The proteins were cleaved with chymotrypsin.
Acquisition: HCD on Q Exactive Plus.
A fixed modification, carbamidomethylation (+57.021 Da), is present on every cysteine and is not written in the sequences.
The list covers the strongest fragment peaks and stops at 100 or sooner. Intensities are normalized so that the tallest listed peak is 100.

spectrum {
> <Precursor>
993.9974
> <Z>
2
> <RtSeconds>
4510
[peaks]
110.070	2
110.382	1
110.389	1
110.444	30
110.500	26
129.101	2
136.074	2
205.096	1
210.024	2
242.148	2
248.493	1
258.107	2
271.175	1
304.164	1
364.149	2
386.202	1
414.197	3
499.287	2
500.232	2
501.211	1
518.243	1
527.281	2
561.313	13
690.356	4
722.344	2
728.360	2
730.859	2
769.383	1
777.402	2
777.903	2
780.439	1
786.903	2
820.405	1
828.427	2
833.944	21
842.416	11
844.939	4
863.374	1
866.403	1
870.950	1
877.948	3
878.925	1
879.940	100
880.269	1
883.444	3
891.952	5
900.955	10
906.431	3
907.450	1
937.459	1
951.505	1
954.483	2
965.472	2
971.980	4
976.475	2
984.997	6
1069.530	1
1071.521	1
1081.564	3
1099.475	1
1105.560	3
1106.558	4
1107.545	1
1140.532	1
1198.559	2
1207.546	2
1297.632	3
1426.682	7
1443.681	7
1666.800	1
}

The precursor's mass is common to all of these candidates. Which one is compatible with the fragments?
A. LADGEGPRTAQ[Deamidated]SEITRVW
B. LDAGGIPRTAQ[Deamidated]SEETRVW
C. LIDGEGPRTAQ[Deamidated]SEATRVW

Option B.

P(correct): 0.95
Peak annotations:
- y1, 205.096
- y2, 304.164
- a5, 386.202
- b5, 414.197
- a6, 499.287
- b6, 527.281
- y4, 561.313
- y5, 690.356
- y12-NH3²⁺, 722.344
- y12²⁺, 730.859
- b8, 780.439
- b16²⁺, 842.416
- y16²⁺, 879.940
- b17-NH3²⁺, 883.444
- b17²⁺, 891.952
- y7, 906.431
- y17²⁺, 937.459
- precursor-H2O²⁺, 984.997
- b11, 1081.564
- y10, 1207.546
- b13, 1297.632
- b14, 1426.682
- y12-NH3, 1443.681
- b16-NH3, 1666.800